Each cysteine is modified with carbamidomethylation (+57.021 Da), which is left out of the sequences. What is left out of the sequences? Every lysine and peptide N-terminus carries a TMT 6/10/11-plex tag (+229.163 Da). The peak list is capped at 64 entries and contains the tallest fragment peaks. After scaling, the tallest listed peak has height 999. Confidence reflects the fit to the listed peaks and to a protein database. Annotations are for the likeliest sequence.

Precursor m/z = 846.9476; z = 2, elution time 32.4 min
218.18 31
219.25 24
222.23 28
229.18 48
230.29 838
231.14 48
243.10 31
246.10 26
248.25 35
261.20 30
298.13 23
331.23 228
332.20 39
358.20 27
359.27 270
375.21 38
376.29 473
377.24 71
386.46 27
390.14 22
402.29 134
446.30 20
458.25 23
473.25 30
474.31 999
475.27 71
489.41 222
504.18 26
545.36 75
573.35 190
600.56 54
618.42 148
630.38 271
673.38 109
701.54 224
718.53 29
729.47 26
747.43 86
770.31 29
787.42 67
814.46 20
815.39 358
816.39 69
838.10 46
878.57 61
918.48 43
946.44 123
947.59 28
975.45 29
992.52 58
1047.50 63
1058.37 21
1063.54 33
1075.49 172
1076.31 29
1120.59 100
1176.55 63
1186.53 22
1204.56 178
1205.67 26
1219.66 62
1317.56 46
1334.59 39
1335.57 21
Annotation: 474.31 (b2) | 376.29 (y1) | 815.39 (b6) | 630.38 (b4) | 359.27 (b1) | 331.23 (a1) | 701.54 (b5) | 489.41 (y2) | 573.35 (b3) | 1204.56 (b9) | 1075.49 (b8) | 618.42 (y3) | 946.44 (b7) | 673.38 (a5) | 1120.59 (y8) | 747.43 (y4) | 545.36 (a3) | 475.27 (b2 13C) | 377.24 (y1 13C) | 816.39 (b6 13C) | 787.42 (a6) | 1047.50 (a8) | 1176.55 (a9) | 1219.66 (y9) | 878.57 (y5) | 992.52 (y6) | 838.10 (p-H2O²⁺) | 1317.56 (b10) | 918.48 (a7) | 1063.54 (y7) | 975.45 (y6-NH3) | 1076.31 (b8 13C) | 947.59 (b7 13C) | 358.20 (y1-H2O) | 729.47 (y4-H2O) | 1205.67 (b9 13C) | 1186.53 (b9-H2O) | 446.30 (a2)
Potential peptides:
- EDVGANMEEIK (almost certain)
Mods: only the fixed ones
Formula: C66[13C]8H123N15[15N]2O25S
Monoisotopic mass: 1691.8806 Da
Precursor error: +0.0 ppm
Matched intensity: 75%
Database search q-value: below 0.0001
Taxon: Mus musculus
Neutral mass: 1691.881 Da

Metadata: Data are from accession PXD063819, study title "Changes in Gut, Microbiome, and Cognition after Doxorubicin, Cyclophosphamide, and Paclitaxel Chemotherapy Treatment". The sample material stems from Mus musculus. The proteins had been digested by trypsin. Acquisition instrument: Orbitrap Eclipse. Low-resolution MS/MS; allow 0.5 m/z on fragment masses.